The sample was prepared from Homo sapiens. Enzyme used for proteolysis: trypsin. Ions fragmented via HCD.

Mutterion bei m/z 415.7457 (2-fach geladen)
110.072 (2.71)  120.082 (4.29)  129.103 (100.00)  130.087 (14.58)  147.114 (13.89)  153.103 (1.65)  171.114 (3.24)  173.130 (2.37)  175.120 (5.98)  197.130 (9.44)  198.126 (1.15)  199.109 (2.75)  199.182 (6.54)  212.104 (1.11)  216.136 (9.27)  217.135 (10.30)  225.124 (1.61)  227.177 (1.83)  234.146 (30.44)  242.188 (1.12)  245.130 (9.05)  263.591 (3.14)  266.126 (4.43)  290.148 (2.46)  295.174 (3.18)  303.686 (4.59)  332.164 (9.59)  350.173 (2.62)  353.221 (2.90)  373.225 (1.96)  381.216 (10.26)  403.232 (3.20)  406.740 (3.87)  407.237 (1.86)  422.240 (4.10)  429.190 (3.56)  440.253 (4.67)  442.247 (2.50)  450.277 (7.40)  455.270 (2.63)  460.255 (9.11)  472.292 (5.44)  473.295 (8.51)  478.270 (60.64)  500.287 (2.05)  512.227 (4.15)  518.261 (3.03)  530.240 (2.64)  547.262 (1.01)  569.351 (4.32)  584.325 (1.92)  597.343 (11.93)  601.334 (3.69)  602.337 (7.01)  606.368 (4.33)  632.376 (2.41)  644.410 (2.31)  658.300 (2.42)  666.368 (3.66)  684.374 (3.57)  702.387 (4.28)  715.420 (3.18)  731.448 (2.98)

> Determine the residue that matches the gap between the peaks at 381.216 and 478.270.
The separation is 97.054, consistent with proline (P) at residue mass 97.053.

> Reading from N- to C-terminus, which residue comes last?
It is lysine (K).

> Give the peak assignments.
y1-H2O at 129.103 | y4 at 478.270 | y2 at 234.146 | y1-NH3 at 130.087 | y1 at 147.114 | b5 at 597.343 | int. PF-CO at 217.135 | y3 at 381.216 | int. PFS at 332.164 | a2 at 197.130 | y2-H2O at 216.136 | y4-H2O at 460.255 | int. PF at 245.130 | b4 at 450.277 | y5^2+ at 303.686 | y5 at 606.368 | a5 at 569.351 | imm F at 120.082 | precursor-H2O^2+ at 406.740 | b6-H2O at 666.368 | b6 at 684.374 | y5-NH3^2+ at 295.174 | b3 at 353.221 | int. KPF at 373.225 | precursor-NH3^2+ at 407.237 | b2 at 225.124 | int. LK at 242.188

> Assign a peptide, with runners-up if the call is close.
(-17.03)-QLKPFSK 0.99

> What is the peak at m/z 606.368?
m/z 606.368 is labelled y5, which refers to the last 5 residues (KPFSK), charge 1+.

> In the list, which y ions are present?
y1, y2, y3, y4 and y5.

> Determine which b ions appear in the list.
b2, b3, b4, b5 and b6.

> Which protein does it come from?
Breast cancer anti-estrogen resistance protein 3 (BCAR3, O75815), residues 683 to 689.